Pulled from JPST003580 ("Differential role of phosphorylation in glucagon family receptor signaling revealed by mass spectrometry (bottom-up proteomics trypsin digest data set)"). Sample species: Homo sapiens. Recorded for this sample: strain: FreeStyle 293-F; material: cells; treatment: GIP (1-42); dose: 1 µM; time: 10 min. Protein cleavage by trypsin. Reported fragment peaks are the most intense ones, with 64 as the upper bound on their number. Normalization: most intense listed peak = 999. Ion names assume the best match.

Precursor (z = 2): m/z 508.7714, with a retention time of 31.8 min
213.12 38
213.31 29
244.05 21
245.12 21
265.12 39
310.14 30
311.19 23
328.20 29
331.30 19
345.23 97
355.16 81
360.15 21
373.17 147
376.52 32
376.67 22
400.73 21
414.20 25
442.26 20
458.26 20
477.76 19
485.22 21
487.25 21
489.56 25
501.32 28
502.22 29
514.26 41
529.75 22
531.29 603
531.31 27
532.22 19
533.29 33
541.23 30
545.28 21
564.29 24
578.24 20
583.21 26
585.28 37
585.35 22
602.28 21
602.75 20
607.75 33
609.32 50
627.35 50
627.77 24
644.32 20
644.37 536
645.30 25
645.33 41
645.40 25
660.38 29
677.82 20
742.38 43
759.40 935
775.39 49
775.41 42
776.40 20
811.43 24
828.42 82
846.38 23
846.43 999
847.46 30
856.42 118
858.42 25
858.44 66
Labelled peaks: 345.23 -> y3; 531.29 -> y5; 644.37 -> y6; 759.40 -> y7; 846.43 -> y8; 373.17 -> b3; 328.20 -> y3-NH3; 514.26 -> y5-NH3; 627.35 -> y6-NH3; 828.42 -> y8-H2O; 355.16 -> b3-H2O
Putative peptide: [Carbamidomethyl]-LSDIGEGIR, 90%
Modifications: carbamidomethylation on the N-terminus | Molecular formula: C42H73N13O16 | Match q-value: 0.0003 | Organism: Homo sapiens | Residues whose order the peaks leave open: G5-E6, G7-R9